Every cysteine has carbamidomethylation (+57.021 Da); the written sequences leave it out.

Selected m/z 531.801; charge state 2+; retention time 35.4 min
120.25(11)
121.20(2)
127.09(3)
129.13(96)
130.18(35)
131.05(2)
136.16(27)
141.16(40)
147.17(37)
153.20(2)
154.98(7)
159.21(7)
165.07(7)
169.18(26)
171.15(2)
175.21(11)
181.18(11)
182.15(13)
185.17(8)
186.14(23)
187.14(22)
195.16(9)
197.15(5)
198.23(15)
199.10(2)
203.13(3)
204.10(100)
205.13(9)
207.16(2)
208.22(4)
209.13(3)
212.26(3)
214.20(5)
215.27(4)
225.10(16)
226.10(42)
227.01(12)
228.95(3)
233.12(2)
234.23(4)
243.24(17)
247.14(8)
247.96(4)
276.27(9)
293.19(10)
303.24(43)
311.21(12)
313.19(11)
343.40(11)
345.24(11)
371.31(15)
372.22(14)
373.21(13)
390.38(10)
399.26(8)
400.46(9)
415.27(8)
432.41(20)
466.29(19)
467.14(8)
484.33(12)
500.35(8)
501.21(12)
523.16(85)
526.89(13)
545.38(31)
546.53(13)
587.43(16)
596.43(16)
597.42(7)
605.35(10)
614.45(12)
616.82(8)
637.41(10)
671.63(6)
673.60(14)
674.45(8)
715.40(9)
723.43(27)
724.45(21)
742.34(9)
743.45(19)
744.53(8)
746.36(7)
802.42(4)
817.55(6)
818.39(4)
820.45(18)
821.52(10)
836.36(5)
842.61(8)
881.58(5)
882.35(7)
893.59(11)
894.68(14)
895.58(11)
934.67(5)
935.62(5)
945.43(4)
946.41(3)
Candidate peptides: {"QNFKLEVGK": "99%"}
PTMs: none
Formula: C48H79N13O14
Intensity explained: 49%
Cleavages seen: 8 of 8
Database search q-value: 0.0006
Protein: CARDB domain-containing protein (NU08_1559, A0A444W037)
Protein positions: 60-68
Precursor neutral mass: 1061.587 Da
Residues the ladder does not order: none
Marked peaks:
* 147.17 = y1+
* 204.10 = y2+
* 303.24 = y3+
* 432.41 = y4+
* 545.38 = y5+
* 673.60 = y6+
* 820.45 = y7+
* 934.67 = y8+
* 243.24 = b2+
* 390.38 = b3+
* 129.13 = y1-H2O+
* 186.14 = y2-H2O+
* 415.27 = y4-NH3+
* 225.10 = b2-H2O+
* 226.10 = b2-NH3+
* 500.35 = b4-H2O+
* 501.21 = b4-NH3+
* 614.45 = b5-NH3+
* 742.34 = b6-H2O+
* 743.45 = b6-NH3+
* 842.61 = b7-NH3+
* 523.16 = precursor-H2O++
* 120.25 = imm(F)
* 546.53 = y5+ isotope
* 674.45 = y6+ isotope
* 744.53 = b6-NH3+ isotope
* 821.52 = y7+ isotope

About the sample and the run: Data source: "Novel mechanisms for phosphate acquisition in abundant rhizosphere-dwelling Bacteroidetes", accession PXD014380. Organism: Flavobacterium sp. 316. Proteins were cut into peptides with trypsin. Analysis was carried out on Orbitrap Fusion ETD. Low-resolution MS/MS; allow 0.5 m/z on fragment masses.